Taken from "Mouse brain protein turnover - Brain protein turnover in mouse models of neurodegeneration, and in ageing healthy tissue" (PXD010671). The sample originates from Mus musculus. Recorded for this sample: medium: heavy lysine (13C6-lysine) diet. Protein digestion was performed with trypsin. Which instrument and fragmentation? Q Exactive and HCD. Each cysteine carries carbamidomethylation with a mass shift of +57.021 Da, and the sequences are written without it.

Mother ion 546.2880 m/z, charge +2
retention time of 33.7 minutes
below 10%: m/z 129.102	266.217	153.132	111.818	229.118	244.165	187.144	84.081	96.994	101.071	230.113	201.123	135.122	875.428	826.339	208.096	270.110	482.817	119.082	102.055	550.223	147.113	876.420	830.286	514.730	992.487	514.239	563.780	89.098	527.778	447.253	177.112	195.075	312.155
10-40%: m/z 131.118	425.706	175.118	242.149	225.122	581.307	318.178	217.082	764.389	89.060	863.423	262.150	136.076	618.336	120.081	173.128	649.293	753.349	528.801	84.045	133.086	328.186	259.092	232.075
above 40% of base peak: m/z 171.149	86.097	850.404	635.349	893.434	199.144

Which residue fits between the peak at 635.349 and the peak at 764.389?
They sit 129.040 apart, and that matches glutamate (E) (residue mass 129.043).

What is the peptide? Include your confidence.
VVEEPYTVR (prob. 0.99)

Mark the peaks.
E-H2O immonium at 84.045 | E immonium at 102.055 | Y immonium at 136.076 | a2 at 171.149 | y1 at 175.118 | b2 at 199.144 | y5 2+ at 318.178 | b3 at 328.186 | y5 at 635.349 | y6 at 764.389 | y7-H2O at 875.428 | y7 at 893.434